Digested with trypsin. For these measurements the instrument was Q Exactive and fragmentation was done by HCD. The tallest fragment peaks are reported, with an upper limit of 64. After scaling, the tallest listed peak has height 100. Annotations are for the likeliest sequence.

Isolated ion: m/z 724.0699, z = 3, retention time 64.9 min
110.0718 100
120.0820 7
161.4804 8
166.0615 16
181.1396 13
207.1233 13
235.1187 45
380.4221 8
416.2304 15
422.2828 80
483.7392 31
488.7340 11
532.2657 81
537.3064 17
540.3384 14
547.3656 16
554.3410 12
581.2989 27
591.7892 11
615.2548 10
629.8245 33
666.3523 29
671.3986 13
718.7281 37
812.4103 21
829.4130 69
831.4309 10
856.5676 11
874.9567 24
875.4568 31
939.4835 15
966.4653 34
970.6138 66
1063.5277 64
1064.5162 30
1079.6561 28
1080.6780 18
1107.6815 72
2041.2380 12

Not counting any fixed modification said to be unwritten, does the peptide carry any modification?
Yes, a heavy SILAC label on R5 and a heavy SILAC label on R19.

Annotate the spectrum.
181.1396  y1
422.2828  y4
537.3064  y5
666.3523  y6
829.4130  y7
966.4653  y8
483.7392  y8^2+
1063.5277  y9
532.2657  y9^2+
812.4103  y14^2+
547.3656  b5
856.5676  b8
970.6138  b9
1107.6815  b10
554.3410  b10^2+
671.3986  b12^2+
874.9567  b15^2+
591.7892  y10-H2O^2+
207.1233  int(HP-CO)
235.1187  int(HP)
110.0718  immonium H
875.4568  b15^2+ 13C

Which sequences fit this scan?
  LSALR(+6.02)PIVNHPHYEDAGLR(+6.02), firm, 99%